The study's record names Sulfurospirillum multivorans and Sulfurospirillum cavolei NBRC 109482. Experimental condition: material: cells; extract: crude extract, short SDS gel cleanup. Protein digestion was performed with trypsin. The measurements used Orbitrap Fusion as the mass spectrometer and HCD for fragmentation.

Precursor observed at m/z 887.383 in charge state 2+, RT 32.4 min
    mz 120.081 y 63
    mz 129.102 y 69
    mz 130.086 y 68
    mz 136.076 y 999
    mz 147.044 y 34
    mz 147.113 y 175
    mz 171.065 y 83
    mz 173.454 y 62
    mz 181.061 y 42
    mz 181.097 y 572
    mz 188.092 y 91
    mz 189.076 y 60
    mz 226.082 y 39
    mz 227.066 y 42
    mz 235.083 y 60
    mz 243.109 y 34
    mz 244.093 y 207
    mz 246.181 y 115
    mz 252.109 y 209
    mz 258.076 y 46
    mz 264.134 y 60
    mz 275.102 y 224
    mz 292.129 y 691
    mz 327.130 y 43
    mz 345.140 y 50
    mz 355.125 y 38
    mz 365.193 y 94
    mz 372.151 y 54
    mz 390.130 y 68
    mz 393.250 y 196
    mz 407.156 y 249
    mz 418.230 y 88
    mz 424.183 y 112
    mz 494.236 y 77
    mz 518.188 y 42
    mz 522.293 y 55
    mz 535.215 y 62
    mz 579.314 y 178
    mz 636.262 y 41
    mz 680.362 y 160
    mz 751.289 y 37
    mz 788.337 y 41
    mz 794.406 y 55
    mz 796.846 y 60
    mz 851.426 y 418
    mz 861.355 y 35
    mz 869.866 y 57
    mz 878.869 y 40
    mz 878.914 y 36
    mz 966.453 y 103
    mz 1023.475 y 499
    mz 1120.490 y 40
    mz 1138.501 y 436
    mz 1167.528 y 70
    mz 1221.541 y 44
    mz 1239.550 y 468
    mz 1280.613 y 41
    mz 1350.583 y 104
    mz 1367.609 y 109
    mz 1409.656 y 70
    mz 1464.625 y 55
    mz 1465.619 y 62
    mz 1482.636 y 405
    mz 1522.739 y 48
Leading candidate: YQN(+0.98)QTDGDGNTGEFVK (secure, 99%)
Mods: deamidation on N3
Elemental formula: C74H108N20O31
Share of listed intensity explained: 76%
From protein: Porin (SMUL_3013, A0AA86DZD5)
Location: 174-189
Species: Sulfurospirillum multivorans
Measured neutral mass: 1772.751 Da
Annotation: 147.113 y1+, 246.181 y2+, 393.250 y3+, 522.293 y4+, 579.314 y5+, 680.362 y6+, 794.406 y7+, 851.426 y8+, 966.453 y9+, 1023.475 y10+, 1138.501 y11+, 1239.550 y12+, 1367.609 y13+, 1482.636 y14+, 292.129 b2+, 407.156 b3+, 535.215 b4+, 636.262 b5+, 751.289 b6+, 129.102 y1-H2O+, 130.086 y1-NH3+, 1120.490 y11-H2O+, 1221.541 y12-H2O+, 1350.583 y13-NH3+, 1464.625 y14-H2O+, 1465.619 y14-NH3+, 796.846 y15-H2O++, 275.102 b2-NH3+, 390.130 b3-NH3+, 518.188 b4-NH3+, 264.134 a2+, 878.869 parent-NH3++, 244.093 int. QN(+0.98), 327.130 int. N(+0.98)QT-H2O, 345.140 int. N(+0.98)QT, 372.151 int. QN(+0.98)Q, 120.081 imm. F, 136.076 imm. Y